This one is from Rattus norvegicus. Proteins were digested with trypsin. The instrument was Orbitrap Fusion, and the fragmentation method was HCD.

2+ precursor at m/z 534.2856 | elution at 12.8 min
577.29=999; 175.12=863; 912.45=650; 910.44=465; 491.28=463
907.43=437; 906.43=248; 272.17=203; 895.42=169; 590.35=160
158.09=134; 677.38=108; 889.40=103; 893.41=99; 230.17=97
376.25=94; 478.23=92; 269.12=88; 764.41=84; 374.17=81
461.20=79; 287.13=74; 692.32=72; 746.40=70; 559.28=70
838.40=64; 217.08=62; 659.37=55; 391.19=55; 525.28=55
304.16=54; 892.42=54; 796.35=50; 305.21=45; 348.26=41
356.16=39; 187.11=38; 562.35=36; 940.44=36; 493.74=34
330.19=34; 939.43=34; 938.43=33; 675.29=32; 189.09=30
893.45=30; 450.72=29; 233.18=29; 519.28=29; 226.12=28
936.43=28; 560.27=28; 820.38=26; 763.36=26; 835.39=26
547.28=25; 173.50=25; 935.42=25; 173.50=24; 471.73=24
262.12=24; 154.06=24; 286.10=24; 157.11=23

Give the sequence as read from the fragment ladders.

At charge 2+, a precursor m/z of 534.2856 gives a neutral mass of 1066.557 Da.

The y ladder begins at 19.018 (water plus a proton) and is read from the C-terminus:
y1 175.12: +156.10 = R
y2 304.16: +129.04 = E
y3 391.19: +87.03 = S
y4 478.23: +87.04 = S
y5 577.29: +99.06 = V
y6 692.32: +115.03 = D
From: last y ion; to: whole peptide (MH+); difference: 375.24 = A with the terminal +304.21

From the N-terminus, the b series, with one proton (1.007) as its origin:
b1 376.25: +375.24 = A with the terminal +304.21
b2 491.28: +115.03 = D
b3 590.35: +99.07 = V
b4 677.38: +87.03 = S
b5 764.41: +87.03 = S
b6 893.45: +129.04 = E
Step from the last b ion to MH+ less water: 156.10 = R

Assigned peptide (+304.21)-ADVSSER, theoretical mass 1066.558 Da.

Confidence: 99%
Peak assignments:
175.12,y1+
304.16,y2+
391.19,y3+
478.23,y4+
577.29,y5+
692.32,y6+
376.25,b1+
491.28,b2+
590.35,b3+
677.38,b4+
764.41,b5+
893.45,b6+
157.11,y1-H2O+
158.09,y1-NH3+
287.13,y2-NH3+
374.17,y3-NH3+
461.20,y4-NH3+
559.28,y5-H2O+
560.27,y5-NH3+
675.29,y6-NH3+
659.37,b4-H2O+
746.40,b5-H2O+
348.26,a1+
562.35,a3+
525.28,prec-H2O++
187.11,int(VS)
189.09,int(SE-CO)
217.08,int(SE)
305.21,cleaved tag